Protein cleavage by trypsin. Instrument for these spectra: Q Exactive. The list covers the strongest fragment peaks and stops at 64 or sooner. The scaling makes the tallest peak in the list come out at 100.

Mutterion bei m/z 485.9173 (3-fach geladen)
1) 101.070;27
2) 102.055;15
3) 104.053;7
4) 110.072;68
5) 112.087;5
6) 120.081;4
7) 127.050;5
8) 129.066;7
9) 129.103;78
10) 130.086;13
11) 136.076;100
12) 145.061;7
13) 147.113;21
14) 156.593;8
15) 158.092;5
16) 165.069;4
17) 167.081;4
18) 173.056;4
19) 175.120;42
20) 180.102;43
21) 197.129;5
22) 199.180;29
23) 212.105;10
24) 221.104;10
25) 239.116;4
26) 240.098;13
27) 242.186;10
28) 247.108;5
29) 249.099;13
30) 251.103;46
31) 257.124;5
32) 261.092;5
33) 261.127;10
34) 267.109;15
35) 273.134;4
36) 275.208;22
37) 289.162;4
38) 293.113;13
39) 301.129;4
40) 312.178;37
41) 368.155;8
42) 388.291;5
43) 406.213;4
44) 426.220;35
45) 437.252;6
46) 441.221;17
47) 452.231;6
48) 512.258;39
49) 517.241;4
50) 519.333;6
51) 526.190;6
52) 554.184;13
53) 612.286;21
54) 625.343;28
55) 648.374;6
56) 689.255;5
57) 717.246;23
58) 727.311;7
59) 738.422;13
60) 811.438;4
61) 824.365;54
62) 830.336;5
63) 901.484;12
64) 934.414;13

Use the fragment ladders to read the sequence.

The precursor at m/z 485.9173 with charge 3+ has a neutral mass of 1454.730 Da.

y series, read from the C-terminus, starting from water plus a proton (19.018):
y1 147.113: +128.095 = K
y2 275.208: +128.095 = K
y3 388.291: +113.083 = L/I
y4 519.333: +131.042 = M
y5 648.374: +129.041 = E
y6 811.438: +163.064 = Y
Gap between the last y ion and the whole peptide (MH+): 644.30 = a gap of unknown composition

b series, read from the N-terminus, beginning at a proton (1.007):
b2 261.127: +260.120 = a gap that could be L/I + M(+15.99), or P + Y
b4 517.241: +256.114 = perhaps Q + Q

Given the precursor mass, the b ion at 517.241 and the y ion at 811.438 break bonds that are 128.07 apart: Q

Putting the steps together: {260.120}{256.114}QYEMLKK. This is not a full sequence. Leu and Ile weigh the same, so both are written L.

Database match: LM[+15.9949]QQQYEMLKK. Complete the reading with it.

260.120 = LM[+15.9949] (calculated 260.119)
256.114 = QQ (calculated 256.117)
Peptide mass: 1454.726 Da (calculated).

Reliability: 99%
Peak annotations: 147.113 = y1 | 275.208 = y2 | 388.291 = y3 | 519.333 = y4 | 648.374 = y5 | 811.438 = y6 | 261.127 = b2 | 517.241 = b4 | 129.103 = y1-H2O | 130.086 = y1-NH3 | 197.129 = b2-CH4SO | 101.070 = immonium Q | 102.055 = immonium E | 104.053 = immonium M | 136.076 = immonium Y
Further peaks fit a co-eluting peptide: DGDEHYILAEHR (3+), giving 173.056 = b2 | 175.120 = y1 | 312.178 = y2 | 441.221 = y3 | 512.258 = y4 | 554.184 = b5 | 625.343 = y5 | 717.246 = b6 | 738.422 = y6 | 830.336 = b7 | 901.484 = y7